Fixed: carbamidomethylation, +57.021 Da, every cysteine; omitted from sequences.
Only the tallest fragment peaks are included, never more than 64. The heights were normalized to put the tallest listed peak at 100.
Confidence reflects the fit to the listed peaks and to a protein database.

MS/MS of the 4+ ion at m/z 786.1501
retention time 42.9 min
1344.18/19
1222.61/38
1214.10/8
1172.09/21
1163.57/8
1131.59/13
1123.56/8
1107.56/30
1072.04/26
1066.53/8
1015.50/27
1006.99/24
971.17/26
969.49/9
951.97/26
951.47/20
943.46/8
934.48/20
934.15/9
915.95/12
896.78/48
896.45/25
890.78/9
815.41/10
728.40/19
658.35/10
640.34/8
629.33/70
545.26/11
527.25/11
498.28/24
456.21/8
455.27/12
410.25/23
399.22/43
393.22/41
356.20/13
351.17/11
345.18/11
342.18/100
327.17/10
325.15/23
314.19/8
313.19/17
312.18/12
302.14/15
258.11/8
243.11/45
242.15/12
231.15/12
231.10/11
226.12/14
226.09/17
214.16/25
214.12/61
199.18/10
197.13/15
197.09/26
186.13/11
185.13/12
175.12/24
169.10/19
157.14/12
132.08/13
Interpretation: VNQIGSVTESLQACKLAQAN[Deamidated]GWGVMVSHR
Confidence in the match: fair
Alternative assignments: VNQIGSVTESLQACKLAQ[Deamidated]ANGWGVMVSHR [speculative]
Protein's organism: Homo sapiens; Neutral mass: 3140.571 Da
Fragment ions under the best match:
- internal LA-CO, 157.14
- y1, 175.12
- internal LA, 185.13
- a2, 186.13
- b2-NH3, 197.09
- b2, 214.12
- internal QI-CO, 214.16
- internal TE, 231.10
- internal QI, 242.15
- internal NQ, 243.11
- y2, 312.18
- internal LQA, 313.19
- a3, 314.19
- b3-NH3, 325.15
- b3, 342.18
- internal GSVT, 345.18
- internal NQI, 356.20
- y7^2, 393.22
- y3, 399.22
- b4, 455.27
- y4, 498.28
- y5, 629.33
- y6, 728.40
- y22^3, 815.41
- y25^3, 896.45
- y25^3 isotope, 896.78
- y26^3, 934.15
- y26^3 isotope, 934.48
- y20^2, 1107.56
- y21-NH3^2, 1163.57
- y21^2, 1172.09
- y22-NH3^2, 1214.10
- y22^2, 1222.61
- y25^2, 1344.18

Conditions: The sample derives from Homo sapiens. The proteins underwent trypsin digestion. Fragmentation type: HCD.